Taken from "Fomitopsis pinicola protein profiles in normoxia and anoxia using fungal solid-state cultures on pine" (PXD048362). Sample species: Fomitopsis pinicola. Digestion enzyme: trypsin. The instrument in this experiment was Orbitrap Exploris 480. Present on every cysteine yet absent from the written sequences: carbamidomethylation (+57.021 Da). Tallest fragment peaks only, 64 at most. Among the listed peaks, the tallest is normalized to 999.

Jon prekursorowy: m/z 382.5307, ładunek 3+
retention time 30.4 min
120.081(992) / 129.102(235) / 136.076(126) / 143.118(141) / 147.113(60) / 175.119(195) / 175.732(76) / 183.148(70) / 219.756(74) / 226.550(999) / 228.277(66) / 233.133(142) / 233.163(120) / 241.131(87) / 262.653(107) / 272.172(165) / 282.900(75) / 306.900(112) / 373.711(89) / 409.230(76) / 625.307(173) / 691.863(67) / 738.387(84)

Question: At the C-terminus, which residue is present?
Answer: Residue: arginine (R).

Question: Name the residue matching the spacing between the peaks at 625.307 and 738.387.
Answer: A residue mass of 113.084, that of leucine or isoleucine (L/I), matches the observed gap of 113.080.

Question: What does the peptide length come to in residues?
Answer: 9 residues long.

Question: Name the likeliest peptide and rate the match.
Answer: FLM[Oxidation]LSEHPR
Probability correct: 99%

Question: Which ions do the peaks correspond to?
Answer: {"immonium F": 120.08, "y1": 175.12, "a2": 233.16, "y2": 272.17, "y3": 409.23, "y5": 625.31, "y6": 738.39}

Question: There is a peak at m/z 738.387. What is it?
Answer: The peak at m/z 738.387 is assigned to y6, which represents the last 6 residues (LSEHPR), charge 1+.

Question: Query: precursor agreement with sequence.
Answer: +0.3 ppm, based on a calculated m/z of 382.5306.